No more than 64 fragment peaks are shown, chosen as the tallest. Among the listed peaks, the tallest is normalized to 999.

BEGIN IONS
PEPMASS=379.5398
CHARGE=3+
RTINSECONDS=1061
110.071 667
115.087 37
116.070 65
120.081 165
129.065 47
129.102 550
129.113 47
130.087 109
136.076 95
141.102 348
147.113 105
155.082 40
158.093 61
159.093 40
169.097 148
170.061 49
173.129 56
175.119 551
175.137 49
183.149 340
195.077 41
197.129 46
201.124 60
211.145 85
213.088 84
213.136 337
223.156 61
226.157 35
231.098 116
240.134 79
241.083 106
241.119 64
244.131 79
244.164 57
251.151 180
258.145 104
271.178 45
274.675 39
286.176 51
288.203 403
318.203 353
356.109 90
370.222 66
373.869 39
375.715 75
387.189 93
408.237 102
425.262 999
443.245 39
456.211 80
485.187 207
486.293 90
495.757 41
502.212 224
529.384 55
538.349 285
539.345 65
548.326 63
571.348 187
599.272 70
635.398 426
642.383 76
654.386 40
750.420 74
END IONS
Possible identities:
1. KEEDPIHLR (very strong, 99%)
Mods: none; Formula: C49H81N15O16; Calculated mass: 1135.5986 Da; Precursor error: -0.9 ppm; Bonds covered: 7 of 8; Observed mass: 1135.598 Da; Specificity: one end was not made by the enzyme
Matched peaks: 175.119 is y1+ | 288.203 is y2+ | 425.262 is y3+ | 213.136 is y3++ | 538.349 is y4+ | 635.398 is y5+ | 318.203 is y5++ | 750.420 is y6+ | 375.715 is y6++ | 258.145 is b2+ | 387.189 is b3+ | 502.212 is b4+ | 599.272 is b5+ | 158.093 is y1-NH3+ | 271.178 is y2-NH3+ | 408.237 is y3-NH3+ | 495.757 is y8-H2O++ | 240.134 is b2-H2O+ | 241.119 is b2-NH3+ | 485.187 is b4-NH3+ | 373.869 is prec-NH3+++ | 183.149 is internal-PI-CO | 211.145 is internal-PI | 213.088 is internal-DP | 223.156 is internal-IH-CO | 251.151 is internal-IH | 110.071 is H immonium | 129.113 is R immonium

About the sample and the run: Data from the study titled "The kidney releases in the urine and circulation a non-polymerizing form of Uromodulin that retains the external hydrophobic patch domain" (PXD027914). The specimen is from Homo sapiens. Sample details: material: urine; method: Orbitrap Exploris 480, FAIMS 3 compensation voltages, 180 min gradient. Digest: trypsin. Frag. method: HCD.